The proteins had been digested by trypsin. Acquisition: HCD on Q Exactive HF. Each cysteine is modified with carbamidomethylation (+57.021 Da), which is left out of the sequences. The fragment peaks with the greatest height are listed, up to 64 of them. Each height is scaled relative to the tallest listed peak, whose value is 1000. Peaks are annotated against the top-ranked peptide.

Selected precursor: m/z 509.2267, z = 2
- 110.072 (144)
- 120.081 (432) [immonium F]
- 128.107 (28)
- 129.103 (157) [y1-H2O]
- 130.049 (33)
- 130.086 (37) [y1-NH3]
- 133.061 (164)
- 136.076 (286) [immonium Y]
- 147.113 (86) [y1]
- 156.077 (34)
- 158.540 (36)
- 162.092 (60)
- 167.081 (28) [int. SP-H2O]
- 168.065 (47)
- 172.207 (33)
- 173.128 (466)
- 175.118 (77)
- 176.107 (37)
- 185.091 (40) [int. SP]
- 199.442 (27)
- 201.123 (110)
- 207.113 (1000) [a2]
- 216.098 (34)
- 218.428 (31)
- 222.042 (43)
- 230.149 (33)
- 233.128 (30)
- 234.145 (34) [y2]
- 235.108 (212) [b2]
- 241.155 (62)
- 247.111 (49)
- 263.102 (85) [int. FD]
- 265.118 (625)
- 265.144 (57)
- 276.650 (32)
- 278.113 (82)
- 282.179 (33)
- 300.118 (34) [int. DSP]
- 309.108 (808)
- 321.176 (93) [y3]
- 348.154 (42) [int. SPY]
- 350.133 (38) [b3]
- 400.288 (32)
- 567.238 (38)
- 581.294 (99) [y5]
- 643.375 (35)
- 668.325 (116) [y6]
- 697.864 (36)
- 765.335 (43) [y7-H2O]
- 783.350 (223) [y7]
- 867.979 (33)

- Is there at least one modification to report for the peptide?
  No modifications to list.

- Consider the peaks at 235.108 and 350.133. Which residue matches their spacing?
  Gap 115.025: aspartate (D), residue mass 115.027.

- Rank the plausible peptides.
  SFDSPYSSK
Est. probability: 90%